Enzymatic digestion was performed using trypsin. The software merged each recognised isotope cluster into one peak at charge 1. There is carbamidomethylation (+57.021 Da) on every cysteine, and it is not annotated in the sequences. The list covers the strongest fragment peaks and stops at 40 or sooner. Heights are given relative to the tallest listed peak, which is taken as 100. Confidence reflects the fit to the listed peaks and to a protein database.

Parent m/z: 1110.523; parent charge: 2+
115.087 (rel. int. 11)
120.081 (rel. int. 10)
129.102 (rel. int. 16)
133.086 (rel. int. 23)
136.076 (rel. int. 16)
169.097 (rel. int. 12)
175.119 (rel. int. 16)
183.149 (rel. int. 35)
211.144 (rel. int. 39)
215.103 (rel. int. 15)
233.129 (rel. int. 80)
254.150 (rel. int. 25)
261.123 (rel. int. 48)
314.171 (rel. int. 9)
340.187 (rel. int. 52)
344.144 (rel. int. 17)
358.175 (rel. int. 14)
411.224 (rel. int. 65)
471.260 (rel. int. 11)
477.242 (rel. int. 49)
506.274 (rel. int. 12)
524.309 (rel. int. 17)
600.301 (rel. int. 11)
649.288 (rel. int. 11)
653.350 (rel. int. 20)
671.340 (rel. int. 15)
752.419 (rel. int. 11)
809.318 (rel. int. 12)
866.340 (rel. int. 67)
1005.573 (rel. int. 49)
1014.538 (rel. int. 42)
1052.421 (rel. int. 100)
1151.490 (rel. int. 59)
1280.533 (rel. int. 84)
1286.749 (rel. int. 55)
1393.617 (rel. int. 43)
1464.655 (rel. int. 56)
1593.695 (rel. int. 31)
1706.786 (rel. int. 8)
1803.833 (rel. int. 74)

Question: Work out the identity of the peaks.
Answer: 175.119 [y1 +R], 477.242 [y4 +QSS], 649.288 [y6 +GD], 809.318 [y7 +C], 866.340 [y8 +G], 1052.421 [y9 +W], 1151.490 [y10 +V], 1280.533 [y11 +E], 1393.617 [y12 +I], 1464.655 [y13 +A], 1593.695 [y14 +E], 1706.786 [y15 +L], 1803.833 [y16 +P], 254.150 [b3 +GVP], 129.102 [a2], 183.149 [internal-PL-CO], 211.144 [internal-PL], 233.129 [internal-PY-CO], 261.123 [internal-PY], 314.171 [internal-LEA], 340.187 [internal-PLE], 358.175 [internal-PYP], 411.224 [internal-PLEA], 471.260 [internal-PYPL], 524.309 [internal-PLEAI], 600.301 [internal-PYPLE], 653.350 [internal-PLEAIE], 671.340 [internal-PYPLEA], 136.076 [imm(Y)]

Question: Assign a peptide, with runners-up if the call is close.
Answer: GVPYPLEAIEVWGCGDQSSR (prob. 99%)

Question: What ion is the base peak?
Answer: m/z 1052.421 is y9: the last 9 residues (WGCGDQSSR), charge 1+.

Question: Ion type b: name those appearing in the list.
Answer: b3.

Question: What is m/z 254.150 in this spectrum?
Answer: mz=254.150; ion=b3; description=the first 3 residues (GVP), charge 1+

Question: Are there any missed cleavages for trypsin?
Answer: None present.